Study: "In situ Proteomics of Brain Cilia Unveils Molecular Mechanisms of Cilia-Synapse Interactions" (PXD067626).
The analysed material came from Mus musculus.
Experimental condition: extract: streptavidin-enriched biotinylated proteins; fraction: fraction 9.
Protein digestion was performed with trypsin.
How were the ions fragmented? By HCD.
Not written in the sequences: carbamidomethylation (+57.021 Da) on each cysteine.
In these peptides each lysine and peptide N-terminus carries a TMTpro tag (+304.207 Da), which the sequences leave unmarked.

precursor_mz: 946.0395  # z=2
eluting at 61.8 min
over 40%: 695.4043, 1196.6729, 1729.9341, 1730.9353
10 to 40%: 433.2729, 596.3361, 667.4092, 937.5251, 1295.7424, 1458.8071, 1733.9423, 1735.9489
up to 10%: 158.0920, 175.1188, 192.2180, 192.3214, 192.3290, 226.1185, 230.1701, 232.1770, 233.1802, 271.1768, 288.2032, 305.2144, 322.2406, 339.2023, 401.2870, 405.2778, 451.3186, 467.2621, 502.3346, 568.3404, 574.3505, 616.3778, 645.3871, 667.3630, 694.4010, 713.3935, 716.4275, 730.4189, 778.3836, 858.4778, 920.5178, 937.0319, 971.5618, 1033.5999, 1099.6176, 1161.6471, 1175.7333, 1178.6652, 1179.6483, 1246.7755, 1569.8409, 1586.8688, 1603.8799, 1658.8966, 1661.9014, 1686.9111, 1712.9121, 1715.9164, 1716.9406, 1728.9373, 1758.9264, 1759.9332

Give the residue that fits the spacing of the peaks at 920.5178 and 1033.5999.
That is a gap of 113.0821, so it matches leucine or isoleucine (L/I) (residue mass 113.0841).

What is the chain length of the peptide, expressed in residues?
The peptide has 13 residues.

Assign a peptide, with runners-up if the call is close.
QYVPQLQNNTILR (99%)

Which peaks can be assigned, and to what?
y_1-17 158.0920
y_1 175.1188
internal PQ 226.1185
y_2-17 271.1768
y_2 288.2032
whole tag 305.2144
internal PQL 339.2023
y_3 401.2870
a_1 405.2778
b_1 433.2729
internal PQLQ 467.2621
y_4 502.3346
a_2 568.3404
b_2 596.3361
y_5 616.3778
a_3 667.4092
b_3 695.4043
y_6-17 713.3935
y_6 730.4189
y_7 858.4778
b_5 920.5178
precursor-18^2+ 937.0319
precursor-17^2+ 937.5251
y_8 971.5618
b_6 1033.5999
y_9 1099.6176
y_10-18 1178.6652
y_10-17 1179.6483
y_10 1196.6729
y_11 1295.7424
y_12 1458.8071
b_11 1603.8799

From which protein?
Eukaryotic translation initiation factor 3 subunit A (Eif3a, P23116), residues 426 to 438.

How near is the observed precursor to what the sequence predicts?
The calculated m/z equals 946.0397; accordingly, the error equals -0.2 ppm.

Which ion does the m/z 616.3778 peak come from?
At m/z 616.3778: y_5, corresponding to the last 5 residues (NTILR), charge 1+.

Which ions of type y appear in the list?
y1, y2, y3, y4, y5, y6, y7, y8, y9, y10, y11 and y12.